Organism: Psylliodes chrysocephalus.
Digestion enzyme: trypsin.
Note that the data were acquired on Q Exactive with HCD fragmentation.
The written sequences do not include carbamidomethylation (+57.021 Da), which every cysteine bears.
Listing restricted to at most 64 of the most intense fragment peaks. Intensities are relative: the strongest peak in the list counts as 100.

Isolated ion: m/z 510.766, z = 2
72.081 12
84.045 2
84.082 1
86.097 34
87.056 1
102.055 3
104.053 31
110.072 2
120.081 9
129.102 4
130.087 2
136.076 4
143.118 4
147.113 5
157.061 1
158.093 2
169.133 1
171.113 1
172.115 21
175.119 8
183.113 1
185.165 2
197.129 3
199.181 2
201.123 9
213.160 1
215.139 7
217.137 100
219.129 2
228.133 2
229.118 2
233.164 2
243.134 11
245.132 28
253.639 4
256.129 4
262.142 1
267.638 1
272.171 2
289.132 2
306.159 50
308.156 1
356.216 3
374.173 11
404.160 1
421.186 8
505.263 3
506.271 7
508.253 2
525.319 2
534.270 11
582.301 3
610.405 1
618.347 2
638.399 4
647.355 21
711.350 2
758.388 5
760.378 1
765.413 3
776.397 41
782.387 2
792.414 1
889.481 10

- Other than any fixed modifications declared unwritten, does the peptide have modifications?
  None to report.

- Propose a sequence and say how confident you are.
  MLELLDMR
Chance of being right: 99%

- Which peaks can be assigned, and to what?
  217.137 [a2], 306.159 [y2], 776.397 [y6], 86.097 [imm(L/I)], 104.053 [imm(M)], 245.132 [b2], 647.355 [y5], 374.173 [b3], 243.134 [int(LE)], 534.270 [y4], 889.481 [y7], 201.123 [int(LD-CO)], 175.119 [y1], 421.186 [y3], 215.139 [int(LE-CO)], 758.388 [y6-H2O], 102.055 [imm(E)], 356.216 [int(LEL)], 289.132 [y2-NH3], 229.118 [int(LD)], 84.045 [imm(E-H2O)], 158.093 [y1-NH3], 404.160 [y3-NH3], 267.638 [y4 2+]
Probable second peptide in the scan: RIPASILAEFYPR, 3+, precursor 511.63. Ions: 272.171 [y2], 582.301 [y4], 638.399 [b6], 711.350 [y5], 782.387 [y6]